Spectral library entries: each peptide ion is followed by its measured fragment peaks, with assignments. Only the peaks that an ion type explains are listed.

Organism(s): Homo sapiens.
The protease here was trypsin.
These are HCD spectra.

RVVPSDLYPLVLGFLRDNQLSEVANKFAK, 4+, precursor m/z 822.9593
310.212 14 internal PLV
355.244 7 b3
365.218 6 y3
384.224 3 b7 2+
423.295 3 internal PLVL
465.755 8 b8 2+
514.282 22 b9 2+
570.824 7 b10 2+
607.355 5 y5
620.357 7 b11 2+
654.356 55 b6
678.392 11 y6
767.439 71 b7
777.461 7 y7
787.108 16 y21 3+
810.430 3 y14 2+
866.970 3 y15 2+
902.509 17 a8
906.499 7 y8
930.503 100 b8
940.506 8 y16 2+
960.507 6 y17-NH3 2+
969.014 49 y17 2+
993.536 17 y9
1017.046 6 y18-NH3 2+
1025.558 40 y18 2+
1066.578 4 y19-NH3 2+
1075.091 27 y19 2+
1092.101 6 b19 2+
1106.618 3 y10
1107.617 5 y10 iso1
1131.634 10 y20 2+
1140.641 18 b10
1171.649 6 y21-NH3 2+
1180.161 42 y21 2+
1239.707 8 b11
Confidence in the match: almost certain, 99%

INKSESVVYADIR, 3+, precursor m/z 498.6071
136.077 33 imm Y
175.121 14 y1
200.142 4 a2
228.137 4 b2
235.147 8 internal VY-CO
243.147 4 internal NK
263.141 3 internal VY
271.179 4 y2-NH3
288.206 98 y2
319.173 6 y5 2+
350.139 4 internal YAD
356.233 3 b3
403.234 16 y3
474.272 38 y4
637.337 100 y5
641.329 7 b6-H2O
659.343 13 b6
736.406 39 y6
740.403 8 b7-H2O
741.393 4 b7-NH3
758.412 28 b7
857.483 7 b8
1138.586 3 y10
Confidence in the match: almost certain, 99%